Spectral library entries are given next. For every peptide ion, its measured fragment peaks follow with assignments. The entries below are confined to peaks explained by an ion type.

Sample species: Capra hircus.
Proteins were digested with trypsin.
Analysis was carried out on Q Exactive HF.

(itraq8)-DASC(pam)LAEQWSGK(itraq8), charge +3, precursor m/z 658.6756
101.071	433	imm. Q
102.055	439	imm. E
159.091	999	imm. W
420.235	542	b1
451.314	643	y1
463.281	72	a2
491.267	290	b2
508.336	337	y2
560.295	263	b3-H2O
578.306	474	b3
595.370	552	y3
734.344	169	b4-H2O
752.345	503	b4
781.448	204	y4
837.443	119	a5
865.441	375	b5
892.485	144	y5-NH3
936.478	288	b6
1065.518	152	b7
1193.564	126	b8
Confidence in the match: probable

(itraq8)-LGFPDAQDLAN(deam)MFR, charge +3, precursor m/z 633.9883
101.071	198	imm. Q
158.093	111	y1-NH3
175.118	412	y1
185.093	156	int. PD-CO
200.104	90	int. AQ
213.087	678	int. PD
284.126	235	int. PDA
305.162	140	y2-NH3
305.209	201	cleaved tag
322.187	92	y2
390.298	96	a1
412.183	83	int. PDAQ
418.292	712	b1
453.228	987	y3
475.315	999	b2
551.230	110	y4-NH3
568.254	550	y4
594.387	534	a3
622.277	78	y5-NH3
622.385	706	b3
639.291	451	y5
752.379	215	y6
834.468	345	b5
867.393	275	y7
905.488	67	b6
978.444	125	y8-NH3
995.468	89	y8
Confidence in the match: secure